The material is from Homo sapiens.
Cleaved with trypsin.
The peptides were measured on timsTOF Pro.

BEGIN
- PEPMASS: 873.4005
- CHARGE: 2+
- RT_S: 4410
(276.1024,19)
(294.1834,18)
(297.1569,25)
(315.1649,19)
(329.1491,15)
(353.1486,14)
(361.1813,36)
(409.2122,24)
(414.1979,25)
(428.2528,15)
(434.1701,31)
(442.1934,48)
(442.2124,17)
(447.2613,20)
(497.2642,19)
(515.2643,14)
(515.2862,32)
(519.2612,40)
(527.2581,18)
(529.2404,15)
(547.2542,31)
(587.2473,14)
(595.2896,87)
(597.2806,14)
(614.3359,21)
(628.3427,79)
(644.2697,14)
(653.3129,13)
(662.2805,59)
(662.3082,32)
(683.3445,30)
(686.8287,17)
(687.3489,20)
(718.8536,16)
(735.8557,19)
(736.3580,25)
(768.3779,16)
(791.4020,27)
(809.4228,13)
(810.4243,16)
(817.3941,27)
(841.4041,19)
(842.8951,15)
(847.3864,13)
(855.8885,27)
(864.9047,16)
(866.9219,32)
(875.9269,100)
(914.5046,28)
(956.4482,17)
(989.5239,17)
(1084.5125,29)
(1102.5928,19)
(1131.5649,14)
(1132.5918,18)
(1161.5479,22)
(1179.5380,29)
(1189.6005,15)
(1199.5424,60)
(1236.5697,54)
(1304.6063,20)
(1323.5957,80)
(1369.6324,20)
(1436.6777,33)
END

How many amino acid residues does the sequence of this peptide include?
15 residues in total.

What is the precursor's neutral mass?
Applying (m/z − 1.00728) × 2 yields 1744.786 Da.

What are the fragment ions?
{"294.18": "y2", "409.21": "y3", "595.29": "y4", "809.42": "y6", "956.45": "y7", "1084.51": "y9", "1199.54": "y10", "1369.63": "y12", "735.86": "y13++", "276.10": "b2", "434.17": "b4", "547.25": "b5", "662.28": "b6", "791.40": "y6-H2O", "529.24": "b5-H2O", "644.27": "b6-H2O", "519.26": "a5", "841.40": "precursor-CH4SO++", "736.36": "y13++ iso1"}

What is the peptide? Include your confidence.
C(pam)TTGIDGAM(ox)TIWDFK - very strong, 99%

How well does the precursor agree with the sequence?
+3.7 ppm, based on a calculated m/z of 873.3973.

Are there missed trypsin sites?
No missed cleavages.

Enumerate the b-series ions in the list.
b2, b4, b5 and b6.

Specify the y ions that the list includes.
y2, y3, y4, y6, y7, y9, y10, y12 and y13.